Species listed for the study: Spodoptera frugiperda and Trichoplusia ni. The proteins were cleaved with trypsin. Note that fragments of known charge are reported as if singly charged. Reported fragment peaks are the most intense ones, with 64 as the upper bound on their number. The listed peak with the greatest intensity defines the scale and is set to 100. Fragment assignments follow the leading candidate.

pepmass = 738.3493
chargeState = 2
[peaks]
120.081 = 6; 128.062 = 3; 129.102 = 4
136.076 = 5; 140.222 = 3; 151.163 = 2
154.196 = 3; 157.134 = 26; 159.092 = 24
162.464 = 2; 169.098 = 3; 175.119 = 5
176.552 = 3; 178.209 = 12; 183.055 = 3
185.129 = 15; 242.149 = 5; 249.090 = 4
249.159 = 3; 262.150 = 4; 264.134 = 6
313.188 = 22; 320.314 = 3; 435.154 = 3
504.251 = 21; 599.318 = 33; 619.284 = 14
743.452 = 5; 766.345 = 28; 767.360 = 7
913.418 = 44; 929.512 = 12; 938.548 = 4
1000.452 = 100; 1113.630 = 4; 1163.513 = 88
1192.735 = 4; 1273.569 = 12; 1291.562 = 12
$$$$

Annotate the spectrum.
120.081 (F immonium), 136.076 (Y immonium), 157.134 (a2), 175.119 (y1), 185.129 (b2), 242.149 (int LQ), 262.150 (y2), 313.188 (b3), 504.251 (y4), 619.284 (y5), 766.345 (y6), 913.418 (y7), 1000.452 (y8), 1163.513 (y9), 1273.569 (y10-H2O), 1291.562 (y10)

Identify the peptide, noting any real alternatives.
{"ALQYSFFDNQSR": "99%"}

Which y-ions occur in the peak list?
y1, y2, y4, y5, y6, y7, y8, y9 and y10.